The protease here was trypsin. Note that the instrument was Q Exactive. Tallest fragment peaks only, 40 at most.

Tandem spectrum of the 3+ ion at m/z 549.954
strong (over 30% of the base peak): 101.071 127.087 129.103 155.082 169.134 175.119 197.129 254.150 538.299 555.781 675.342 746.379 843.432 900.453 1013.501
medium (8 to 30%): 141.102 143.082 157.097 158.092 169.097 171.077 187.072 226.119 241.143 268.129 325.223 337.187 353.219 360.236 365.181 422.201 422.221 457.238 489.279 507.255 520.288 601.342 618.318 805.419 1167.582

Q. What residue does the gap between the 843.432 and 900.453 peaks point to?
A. Measured gap 57.021 versus residue mass 57.021: a match to glycine (G).

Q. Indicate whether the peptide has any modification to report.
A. No, none.

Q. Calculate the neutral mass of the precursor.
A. Multiplying (m/z − 1.00728) by 3 gives a neutral mass of 1646.840 Da.

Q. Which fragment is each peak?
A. 175.119 (y1 +R), 360.236 (y3 +GK), 489.279 (y4 +E), 618.318 (y5 +E), 675.342 (y6 +G), 746.379 (y7 +A), 843.432 (y8 +P), 422.221 (y8 2+), 900.453 (y9 +G), 805.419 (b9), 158.092 (y1-NH3), 365.181 (y7-NH3 2+), 1013.501 (b12-NH3), 127.087 (internal GP-CO), 141.102 (internal PA-CO), 155.082 (internal GP), 169.097 (internal PA), 187.072 (internal GE), 226.119 (internal GPA), 101.071 (Q immonium)

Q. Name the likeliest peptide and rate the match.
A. PTGIQGPPGPAGEEGKR - almost certain